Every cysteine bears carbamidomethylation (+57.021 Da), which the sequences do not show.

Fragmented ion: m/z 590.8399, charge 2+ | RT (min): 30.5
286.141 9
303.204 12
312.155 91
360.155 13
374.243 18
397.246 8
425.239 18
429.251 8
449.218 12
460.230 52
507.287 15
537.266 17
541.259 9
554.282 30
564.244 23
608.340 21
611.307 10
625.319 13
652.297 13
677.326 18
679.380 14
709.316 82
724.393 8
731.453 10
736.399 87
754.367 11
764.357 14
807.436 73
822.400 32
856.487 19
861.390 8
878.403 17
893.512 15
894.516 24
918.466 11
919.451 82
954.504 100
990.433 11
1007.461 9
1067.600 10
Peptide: LLFAGATGFVGK [almost certain, 99%]
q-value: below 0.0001; Taxon: Myxococcus xanthus; Neutral mass: 1179.665 Da
Peak identities:
286.141 9 ?
303.204 12 y(3)
312.155 91 ?
360.155 13 ?
374.243 18 b(3)
397.246 8 ?
425.239 18 ?
429.251 8 ?
449.218 12 ?
460.230 52 ?
507.287 15 y(5)
537.266 17 ?
541.259 9 ?
554.282 30 ?
564.244 23 ?
608.340 21 y(6)
611.307 10 ?
625.319 13 ?
652.297 13 ?
677.326 18 ?
679.380 14 y(7)
709.316 82 ?
724.393 8 ?
731.453 10 ?
736.399 87 y(8)
754.367 11 ?
764.357 14 ?
807.436 73 y(9)
822.400 32 ?
856.487 19 ?
861.390 8 ?
878.403 17 ?
893.512 15 ?
894.516 24 ?
918.466 11 ?
919.451 82 ?
954.504 100 y(10)
990.433 11 ?
1007.461 9 ?
1067.600 10 y(11)
Probably mixed in: TVLMDAMENSLDNGMK (3+), giving y(4) 449.22, y(5) 564.24, y(6) 677.33, y(7) 764.36, y(8) 878.40

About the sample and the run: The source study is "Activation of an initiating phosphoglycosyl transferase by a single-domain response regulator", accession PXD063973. The sample was obtained from Myxococcus xanthus DK 1622. Recorded for this sample: strain: DK1622 background; material: cells. Peptides were produced with trypsin as the protease. Fragmentation was carried out by HCD, with Orbitrap Exploris 480 as the instrument.